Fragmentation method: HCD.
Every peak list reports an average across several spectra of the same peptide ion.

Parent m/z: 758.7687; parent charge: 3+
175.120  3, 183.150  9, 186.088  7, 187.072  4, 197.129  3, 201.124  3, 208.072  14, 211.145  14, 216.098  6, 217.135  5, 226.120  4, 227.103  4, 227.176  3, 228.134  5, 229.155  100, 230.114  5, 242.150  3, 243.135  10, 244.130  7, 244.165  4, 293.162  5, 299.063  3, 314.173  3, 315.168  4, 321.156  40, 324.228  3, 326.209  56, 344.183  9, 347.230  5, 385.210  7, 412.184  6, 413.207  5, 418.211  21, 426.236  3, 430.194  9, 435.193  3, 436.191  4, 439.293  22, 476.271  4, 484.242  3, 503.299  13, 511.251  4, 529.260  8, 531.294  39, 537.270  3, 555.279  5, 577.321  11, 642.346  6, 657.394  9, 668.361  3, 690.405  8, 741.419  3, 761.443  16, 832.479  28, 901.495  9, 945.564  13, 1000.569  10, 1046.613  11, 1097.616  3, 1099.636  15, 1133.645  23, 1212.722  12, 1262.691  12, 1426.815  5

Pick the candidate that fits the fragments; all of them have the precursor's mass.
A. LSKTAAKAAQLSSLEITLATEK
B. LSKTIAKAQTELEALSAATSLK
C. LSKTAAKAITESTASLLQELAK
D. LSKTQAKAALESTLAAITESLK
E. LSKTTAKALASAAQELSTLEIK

D. Looking at matched b and y ions, we get 1 for A, 2 for B, 1 for C, 11 for D and 3 for E.

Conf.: 99%
Ions assigned:
b2	201.124
y3	347.230
y4	476.271
y5	577.321
y6	690.405
y7	761.443
y8	832.479
y9	945.564
y10	1046.613
y11	1133.645
y12	1262.691